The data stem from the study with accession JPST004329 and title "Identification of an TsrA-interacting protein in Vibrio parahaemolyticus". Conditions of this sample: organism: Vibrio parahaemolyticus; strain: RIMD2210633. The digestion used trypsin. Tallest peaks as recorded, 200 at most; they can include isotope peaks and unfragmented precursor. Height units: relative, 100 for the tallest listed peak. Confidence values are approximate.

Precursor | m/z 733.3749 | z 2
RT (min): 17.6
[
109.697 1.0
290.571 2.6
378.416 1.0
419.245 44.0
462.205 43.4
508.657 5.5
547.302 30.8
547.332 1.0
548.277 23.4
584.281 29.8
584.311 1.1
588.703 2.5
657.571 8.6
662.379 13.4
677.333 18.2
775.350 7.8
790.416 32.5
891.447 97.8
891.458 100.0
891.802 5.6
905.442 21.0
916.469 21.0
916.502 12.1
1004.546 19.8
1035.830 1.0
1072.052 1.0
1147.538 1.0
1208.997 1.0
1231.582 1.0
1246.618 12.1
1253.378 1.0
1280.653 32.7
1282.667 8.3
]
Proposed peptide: GQEFITEIEPFR
ID confidence: near certain
Chemical formula: C67H100N16O21; Theoretical neutral mass: 1464.7249 Da; Error: +7.1 ppm; Bonds covered: 6 of 11; Order not shown by the fragments: G1-Q2, E3-F4, E7-I8, P10-R12
Peak labels:
  891.458 y7
  419.245 y3
  462.205 b4
  1280.653 y10
  790.416 y6
  548.277 y4
  1004.546 y8